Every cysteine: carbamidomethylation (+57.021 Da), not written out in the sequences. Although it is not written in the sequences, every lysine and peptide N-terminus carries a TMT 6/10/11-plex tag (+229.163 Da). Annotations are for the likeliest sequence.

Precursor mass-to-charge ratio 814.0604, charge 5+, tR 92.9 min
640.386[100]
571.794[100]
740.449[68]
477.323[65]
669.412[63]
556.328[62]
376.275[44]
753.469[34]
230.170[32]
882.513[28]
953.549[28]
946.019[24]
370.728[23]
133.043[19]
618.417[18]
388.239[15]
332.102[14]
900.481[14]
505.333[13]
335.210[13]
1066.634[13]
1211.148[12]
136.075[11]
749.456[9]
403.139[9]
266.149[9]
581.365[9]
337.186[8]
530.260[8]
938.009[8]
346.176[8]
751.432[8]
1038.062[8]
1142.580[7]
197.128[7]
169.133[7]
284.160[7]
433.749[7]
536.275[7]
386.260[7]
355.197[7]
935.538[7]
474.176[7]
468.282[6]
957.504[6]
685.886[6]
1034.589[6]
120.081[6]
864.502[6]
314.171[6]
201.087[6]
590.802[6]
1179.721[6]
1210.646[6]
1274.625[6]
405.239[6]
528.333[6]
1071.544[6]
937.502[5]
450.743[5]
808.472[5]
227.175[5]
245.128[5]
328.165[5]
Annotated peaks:
376.275: y1 +K
477.323: y2 +T
640.386: y3 +Y
753.469: y4 +I
882.513: y5 +E
953.549: y6 +A
1066.634: y7 +L
1179.721: y8 +L
388.239: b2 +SA
556.328: b4 +PA
669.412: b5 +L
740.449: b6 +A
900.481: b7 +C
957.504: b8 +G
1071.544: b9 +N
1142.580: b10 +A
946.019: b14^2
1038.062: b16^2 +PS
1210.646: b19^2 +PFT
864.502: y5-18
935.538: y6-18
937.502: b14-17^2
528.333: a4
169.133: PV-28 internal
197.128: PV internal
201.087: AE internal
227.175: LL internal
245.128: PF internal
266.149: PVS-18 internal
284.160: PVS internal
314.171: LAE internal
328.165: PFT-18 internal
332.102: CGN internal
346.176: PFT internal
355.197: PVSA internal
403.139: ACGN internal
468.282: PVSAL internal
505.333: FK internal
530.260: PSPFT internal
581.365: PVSALL internal
618.417: IFK internal
749.456: MIFK internal
120.081: F immonium
133.043: C(cam) immonium
136.075: Y immonium
230.170: intact tag
938.009: b14-17^2+i
1211.148: b19^2+i
Suggested sequence: SAPALACGNAMIFKPSPFTPVSALLLAEIYTK
How sure: 0.99
Could also be: -
Intensity explained: 80% | Backbone bonds with an ion: 19 of 31 | Source protein: 4-trimethylaminobutyraldehyde dehydrogenase (Aldh9a1, Q9JLJ2) | Location: 167-198 | Measured neutral mass: 4065.266 Da | Residues the ladder does not order: S1-A2, P3-A4, M11-K14, P15-S16, P17-T19, P20-L24

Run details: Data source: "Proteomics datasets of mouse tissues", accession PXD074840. The analysed material came from Mus musculus. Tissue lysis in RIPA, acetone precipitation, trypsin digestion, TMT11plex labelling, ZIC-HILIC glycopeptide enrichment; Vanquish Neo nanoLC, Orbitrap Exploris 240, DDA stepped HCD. Conditions of this sample: strain: C57BL/6N; sex: male and female mixed in TMT set. The sample was digested using trypsin. Spectra from Orbitrap Exploris 240, fragmentation method HCD.